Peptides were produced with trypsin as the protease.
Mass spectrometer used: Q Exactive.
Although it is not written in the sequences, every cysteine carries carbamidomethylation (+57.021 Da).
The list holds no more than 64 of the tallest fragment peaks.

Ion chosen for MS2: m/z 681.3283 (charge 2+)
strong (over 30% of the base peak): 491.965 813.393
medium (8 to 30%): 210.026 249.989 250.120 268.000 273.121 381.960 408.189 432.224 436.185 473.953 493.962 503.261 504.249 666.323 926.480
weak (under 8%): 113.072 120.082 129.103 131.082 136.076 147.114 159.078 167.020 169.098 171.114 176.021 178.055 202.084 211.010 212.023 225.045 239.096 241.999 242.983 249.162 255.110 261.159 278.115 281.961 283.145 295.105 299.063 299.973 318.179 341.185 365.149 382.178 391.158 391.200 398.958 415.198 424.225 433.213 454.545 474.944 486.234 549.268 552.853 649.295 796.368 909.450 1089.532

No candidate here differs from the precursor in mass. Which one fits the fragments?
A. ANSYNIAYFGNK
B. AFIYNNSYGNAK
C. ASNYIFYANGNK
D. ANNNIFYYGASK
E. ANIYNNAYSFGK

It is C, ASNYIFYANGNK.

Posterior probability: 99%
Identified fragments:
- imm F, 120.082
- y1-H2O, 129.103
- a2, 131.082
- imm Y, 136.076
- y1, 147.114
- b2, 159.078
- b3-H2O, 255.110
- y2, 261.159
- b3, 273.121
- y3, 318.179
- internal SNY, 365.149
- internal FYA, 382.178
- internal NYI, 391.200
- a4, 408.189
- y4-NH3, 415.198
- internal YIF, 424.225
- y4, 432.224
- b4, 436.185
- y5-NH3, 486.234
- y5, 503.261
- b5, 549.268
- y6-NH3, 649.295
- y6, 666.323
- y7-NH3, 796.368
- y7, 813.393
- y8-NH3, 909.450
- y8, 926.480
- y9, 1089.532